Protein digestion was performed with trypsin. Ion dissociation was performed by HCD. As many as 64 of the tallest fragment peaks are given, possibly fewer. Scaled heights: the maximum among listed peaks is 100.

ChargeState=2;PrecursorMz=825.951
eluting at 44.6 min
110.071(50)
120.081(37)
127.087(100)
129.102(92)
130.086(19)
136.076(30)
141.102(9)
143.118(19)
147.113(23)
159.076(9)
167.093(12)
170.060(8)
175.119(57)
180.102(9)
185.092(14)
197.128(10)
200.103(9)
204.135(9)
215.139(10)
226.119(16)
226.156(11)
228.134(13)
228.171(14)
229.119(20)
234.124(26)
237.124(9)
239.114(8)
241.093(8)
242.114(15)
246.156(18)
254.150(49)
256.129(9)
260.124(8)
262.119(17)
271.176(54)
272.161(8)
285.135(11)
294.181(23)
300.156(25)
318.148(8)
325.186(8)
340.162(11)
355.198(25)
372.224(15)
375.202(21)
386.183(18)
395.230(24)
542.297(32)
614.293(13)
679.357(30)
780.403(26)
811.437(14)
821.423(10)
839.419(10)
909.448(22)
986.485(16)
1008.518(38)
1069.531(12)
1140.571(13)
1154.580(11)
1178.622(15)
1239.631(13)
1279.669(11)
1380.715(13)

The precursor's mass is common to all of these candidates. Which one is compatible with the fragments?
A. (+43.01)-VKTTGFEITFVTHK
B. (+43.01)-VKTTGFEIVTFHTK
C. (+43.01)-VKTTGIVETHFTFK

C; (+43.01)-VKTTGIVETHFTFK. Number of matched b and y ions: 6 for A, 6 for B and 13 for C.

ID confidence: 99%
Annotation:
110.071	Imm-H
120.081	Imm-F
129.102	y1-H2O
130.086	y1-NH3
147.113	y1
242.114	int TTG-H2O
254.150	b2-NH3
260.124	int TTG
271.176	b2
272.161	int TGI
294.181	y2
355.198	b3-NH3
372.224	b3
386.183	int THF
395.230	y3
542.297	y4
679.357	y5
780.403	y6
909.448	y7
1008.518	y8
1178.622	y10
1239.631	b11-NH3
1279.669	y11
1380.715	y12